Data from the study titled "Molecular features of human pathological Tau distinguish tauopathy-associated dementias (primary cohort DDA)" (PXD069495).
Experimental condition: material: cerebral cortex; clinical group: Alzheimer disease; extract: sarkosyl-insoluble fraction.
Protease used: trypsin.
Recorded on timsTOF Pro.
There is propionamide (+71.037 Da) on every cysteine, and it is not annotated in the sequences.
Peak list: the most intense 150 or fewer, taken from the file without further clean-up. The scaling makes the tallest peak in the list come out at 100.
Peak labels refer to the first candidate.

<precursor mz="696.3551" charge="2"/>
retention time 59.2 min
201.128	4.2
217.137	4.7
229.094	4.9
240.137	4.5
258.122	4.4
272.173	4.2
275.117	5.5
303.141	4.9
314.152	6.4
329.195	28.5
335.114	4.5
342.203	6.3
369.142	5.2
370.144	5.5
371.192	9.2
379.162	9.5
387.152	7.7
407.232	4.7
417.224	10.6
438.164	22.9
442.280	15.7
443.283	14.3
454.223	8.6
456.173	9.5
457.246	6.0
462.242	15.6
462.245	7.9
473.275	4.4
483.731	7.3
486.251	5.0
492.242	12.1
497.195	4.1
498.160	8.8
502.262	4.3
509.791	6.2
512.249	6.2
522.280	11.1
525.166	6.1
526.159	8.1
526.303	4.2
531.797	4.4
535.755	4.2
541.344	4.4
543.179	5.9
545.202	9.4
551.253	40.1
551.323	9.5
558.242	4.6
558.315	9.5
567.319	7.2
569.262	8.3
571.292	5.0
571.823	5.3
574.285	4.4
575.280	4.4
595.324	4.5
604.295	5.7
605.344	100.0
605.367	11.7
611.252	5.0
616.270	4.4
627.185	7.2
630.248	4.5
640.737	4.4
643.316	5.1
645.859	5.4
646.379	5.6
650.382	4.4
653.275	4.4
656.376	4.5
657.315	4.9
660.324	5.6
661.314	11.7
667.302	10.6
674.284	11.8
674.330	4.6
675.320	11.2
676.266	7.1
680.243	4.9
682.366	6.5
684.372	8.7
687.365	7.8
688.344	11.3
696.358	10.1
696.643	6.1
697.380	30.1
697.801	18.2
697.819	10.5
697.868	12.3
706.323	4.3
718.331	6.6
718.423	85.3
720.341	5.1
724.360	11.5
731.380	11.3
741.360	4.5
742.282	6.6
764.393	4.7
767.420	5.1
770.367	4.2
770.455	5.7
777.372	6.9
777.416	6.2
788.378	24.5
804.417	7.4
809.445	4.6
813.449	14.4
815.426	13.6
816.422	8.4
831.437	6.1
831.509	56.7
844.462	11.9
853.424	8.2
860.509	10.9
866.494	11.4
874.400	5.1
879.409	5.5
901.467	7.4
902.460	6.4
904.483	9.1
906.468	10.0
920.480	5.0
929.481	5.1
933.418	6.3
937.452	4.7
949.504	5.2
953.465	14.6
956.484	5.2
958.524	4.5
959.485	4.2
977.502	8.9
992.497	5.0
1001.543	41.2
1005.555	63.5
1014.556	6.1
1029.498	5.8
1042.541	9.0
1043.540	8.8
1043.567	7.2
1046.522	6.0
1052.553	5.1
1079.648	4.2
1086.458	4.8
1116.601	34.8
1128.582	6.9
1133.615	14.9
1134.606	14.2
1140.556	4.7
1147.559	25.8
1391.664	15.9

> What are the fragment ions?
y2 +PR at 272.173, y3 +G at 329.195, y4 +L at 442.280, y5 +Y at 605.344, y6 +L at 718.423, y7 +I at 831.509, y8 +C at 1005.555, y9 +Q at 1133.615, y9^2 at 567.319, b3 +EEQ at 387.152, b5 +CI at 674.284, y9-NH3 at 1116.601, b3-H2O at 369.142, b4-H2O at 543.179, b7-NH3 at 933.418, prec^2 at 696.358

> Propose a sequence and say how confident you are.
EEQCILYLGPR
Probability: 99%
Also possible: none